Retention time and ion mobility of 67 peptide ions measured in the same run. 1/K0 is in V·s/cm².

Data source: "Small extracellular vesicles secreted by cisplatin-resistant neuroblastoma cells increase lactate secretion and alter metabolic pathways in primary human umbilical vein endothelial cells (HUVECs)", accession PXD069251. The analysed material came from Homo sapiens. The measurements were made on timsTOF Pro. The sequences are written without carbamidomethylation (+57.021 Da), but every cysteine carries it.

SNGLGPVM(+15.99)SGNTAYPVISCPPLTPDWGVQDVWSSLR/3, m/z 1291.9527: 58.3 min, 1/K0 1.144
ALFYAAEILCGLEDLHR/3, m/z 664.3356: 56.5 min, 1/K0 0.909
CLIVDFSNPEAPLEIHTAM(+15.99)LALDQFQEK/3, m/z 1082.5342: 55.3 min, 1/K0 1.066
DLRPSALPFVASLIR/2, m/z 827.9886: 52.1 min, 1/K0 1.090
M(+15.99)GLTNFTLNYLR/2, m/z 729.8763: 42.2 min, 1/K0 1.011
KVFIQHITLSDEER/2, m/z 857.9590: 22.5 min, 1/K0 1.079
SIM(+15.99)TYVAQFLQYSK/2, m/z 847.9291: 51.0 min, 1/K0 1.108
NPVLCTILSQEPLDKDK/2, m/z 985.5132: 38.5 min, 1/K0 1.215
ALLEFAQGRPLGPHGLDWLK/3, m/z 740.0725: 43.9 min, 1/K0 0.951
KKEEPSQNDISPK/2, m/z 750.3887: 9.1 min, 1/K0 0.988
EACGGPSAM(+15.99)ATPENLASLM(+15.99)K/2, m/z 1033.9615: 27.1 min, 1/K0 1.171
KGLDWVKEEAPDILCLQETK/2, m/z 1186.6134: 40.6 min, 1/K0 1.269
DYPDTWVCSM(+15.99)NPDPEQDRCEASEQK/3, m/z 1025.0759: 27.1 min, 1/K0 0.981
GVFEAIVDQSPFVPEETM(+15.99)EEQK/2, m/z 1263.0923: 48.2 min, 1/K0 1.285
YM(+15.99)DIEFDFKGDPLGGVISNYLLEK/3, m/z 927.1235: 56.7 min, 1/K0 1.005
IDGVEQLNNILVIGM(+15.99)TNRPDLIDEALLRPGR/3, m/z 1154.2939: 52.8 min, 1/K0 1.145
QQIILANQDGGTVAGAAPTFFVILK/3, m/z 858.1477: 54.4 min, 1/K0 1.142
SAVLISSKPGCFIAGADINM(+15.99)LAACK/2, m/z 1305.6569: 40.4 min, 1/K0 1.335
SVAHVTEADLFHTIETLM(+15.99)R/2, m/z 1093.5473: 43.8 min, 1/K0 1.290
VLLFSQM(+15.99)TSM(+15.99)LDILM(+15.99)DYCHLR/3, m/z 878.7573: 49.0 min, 1/K0 1.069
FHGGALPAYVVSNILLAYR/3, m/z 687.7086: 53.9 min, 1/K0 0.882
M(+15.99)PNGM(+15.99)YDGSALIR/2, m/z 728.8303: 22.5 min, 1/K0 0.996
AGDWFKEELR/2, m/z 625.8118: 27.9 min, 1/K0 0.962
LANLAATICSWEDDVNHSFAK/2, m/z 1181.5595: 51.5 min, 1/K0 1.358
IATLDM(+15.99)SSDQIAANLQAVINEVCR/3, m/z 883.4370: 57.9 min, 1/K0 1.065
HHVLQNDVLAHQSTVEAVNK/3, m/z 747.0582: 17.5 min, 1/K0 0.962
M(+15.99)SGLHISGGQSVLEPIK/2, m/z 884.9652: 29.2 min, 1/K0 1.108
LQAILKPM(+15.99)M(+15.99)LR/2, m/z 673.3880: 23.0 min, 1/K0 1.005
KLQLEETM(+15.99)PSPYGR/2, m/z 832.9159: 20.4 min, 1/K0 1.070
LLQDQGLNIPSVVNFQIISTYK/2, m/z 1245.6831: 55.6 min, 1/K0 1.305
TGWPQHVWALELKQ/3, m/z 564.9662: 38.3 min, 1/K0 0.833
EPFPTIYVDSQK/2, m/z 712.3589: 34.2 min, 1/K0 1.009
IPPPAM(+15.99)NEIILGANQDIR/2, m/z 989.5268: 34.9 min, 1/K0 1.169
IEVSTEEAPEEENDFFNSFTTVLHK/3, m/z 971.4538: 49.3 min, 1/K0 1.041
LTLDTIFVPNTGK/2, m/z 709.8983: 42.8 min, 1/K0 0.991
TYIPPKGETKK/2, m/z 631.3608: 8.8 min, 1/K0 0.943
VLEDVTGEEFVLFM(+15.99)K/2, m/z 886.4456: 46.8 min, 1/K0 1.101
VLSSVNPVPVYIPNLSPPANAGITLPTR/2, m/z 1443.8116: 52.9 min, 1/K0 1.390
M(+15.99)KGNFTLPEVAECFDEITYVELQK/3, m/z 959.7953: 53.8 min, 1/K0 1.022
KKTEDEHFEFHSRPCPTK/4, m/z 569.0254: 9.9 min, 1/K0 0.838
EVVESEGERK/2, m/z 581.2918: 8.9 min, 1/K0 0.888
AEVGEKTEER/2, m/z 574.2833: 8.8 min, 1/K0 0.883
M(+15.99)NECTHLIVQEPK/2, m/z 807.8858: 17.6 min, 1/K0 1.117
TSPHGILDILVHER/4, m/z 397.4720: 36.3 min, 1/K0 0.773
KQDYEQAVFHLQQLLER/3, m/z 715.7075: 42.8 min, 1/K0 0.957
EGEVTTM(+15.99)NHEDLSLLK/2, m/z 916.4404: 24.9 min, 1/K0 1.150
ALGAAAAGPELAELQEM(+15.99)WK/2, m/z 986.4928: 43.8 min, 1/K0 1.158
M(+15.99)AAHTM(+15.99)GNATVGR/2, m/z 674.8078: 8.8 min, 1/K0 0.928
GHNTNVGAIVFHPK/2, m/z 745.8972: 17.6 min, 1/K0 1.034
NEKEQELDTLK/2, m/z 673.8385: 13.4 min, 1/K0 0.986
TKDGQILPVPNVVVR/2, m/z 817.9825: 33.9 min, 1/K0 1.079
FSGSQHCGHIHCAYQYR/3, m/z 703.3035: 10.3 min, 1/K0 0.926
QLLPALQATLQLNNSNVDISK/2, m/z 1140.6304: 48.5 min, 1/K0 1.262
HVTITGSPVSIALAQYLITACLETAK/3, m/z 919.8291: 58.2 min, 1/K0 1.016
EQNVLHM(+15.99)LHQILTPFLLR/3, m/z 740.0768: 52.3 min, 1/K0 0.956
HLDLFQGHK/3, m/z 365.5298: 15.3 min, 1/K0 0.698
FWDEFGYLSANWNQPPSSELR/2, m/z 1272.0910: 52.4 min, 1/K0 1.291
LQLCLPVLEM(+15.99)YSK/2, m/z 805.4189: 48.6 min, 1/K0 1.048
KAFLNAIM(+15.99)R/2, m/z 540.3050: 19.1 min, 1/K0 0.874
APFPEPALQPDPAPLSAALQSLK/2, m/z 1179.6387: 53.7 min, 1/K0 1.305
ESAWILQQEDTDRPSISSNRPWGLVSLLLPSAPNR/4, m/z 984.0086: 54.8 min, 1/K0 0.957
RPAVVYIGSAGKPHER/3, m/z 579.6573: 11.1 min, 1/K0 0.908
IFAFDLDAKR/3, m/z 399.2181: 32.2 min, 1/K0 0.750
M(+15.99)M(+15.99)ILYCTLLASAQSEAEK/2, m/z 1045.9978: 43.0 min, 1/K0 1.201
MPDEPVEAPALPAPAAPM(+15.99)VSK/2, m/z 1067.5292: 36.1 min, 1/K0 1.194
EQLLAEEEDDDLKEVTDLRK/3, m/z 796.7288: 34.6 min, 1/K0 1.016
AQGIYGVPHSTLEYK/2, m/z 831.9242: 25.1 min, 1/K0 1.089